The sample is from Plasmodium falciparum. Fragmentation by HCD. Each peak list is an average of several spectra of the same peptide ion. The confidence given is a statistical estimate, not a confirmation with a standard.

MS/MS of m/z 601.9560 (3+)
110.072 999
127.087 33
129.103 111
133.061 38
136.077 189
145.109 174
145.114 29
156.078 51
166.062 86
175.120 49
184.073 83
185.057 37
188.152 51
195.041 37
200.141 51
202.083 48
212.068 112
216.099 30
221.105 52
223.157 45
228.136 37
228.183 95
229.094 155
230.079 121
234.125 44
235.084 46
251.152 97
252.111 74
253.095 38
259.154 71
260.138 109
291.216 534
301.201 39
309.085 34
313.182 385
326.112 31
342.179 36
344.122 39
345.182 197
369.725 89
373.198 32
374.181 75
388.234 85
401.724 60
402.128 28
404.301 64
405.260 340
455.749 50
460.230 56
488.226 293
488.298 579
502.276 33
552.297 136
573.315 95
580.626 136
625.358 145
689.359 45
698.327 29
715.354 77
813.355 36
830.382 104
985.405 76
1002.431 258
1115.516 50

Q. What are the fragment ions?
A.
y1	291.216
y2	405.260
y3	552.297
y4	689.359
y4^2	345.182
y5^2	401.724
b1	260.138
b2	374.181
b3	488.226
b5	715.354
b6	830.382
b8	1002.431
b9	1115.516
y2-NH3	388.234
y3-CH4SO	488.298
y4-CH4SO	625.358
y4-CH4SO^2	313.182
y5-CH4SO^2	369.725
b5-NH3	698.327
b6-NH3	813.355
b8-NH3	985.405
a3	460.230
precursor-CH4SO^3	580.626
internal NL-CO	200.141
internal ND-CO	202.083
internal IH-CO	223.157
internal NL	228.136
internal NN	229.094
internal ND	230.079
internal IH	251.152
internal NNL	342.179
internal NDGD	402.128
immonium H	110.072
intact tag	145.109

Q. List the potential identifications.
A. (+144.10)-DNNLNDGDIHM(+15.99)NK(+144.10)
ID confidence: high, 99%
Other candidates: n/a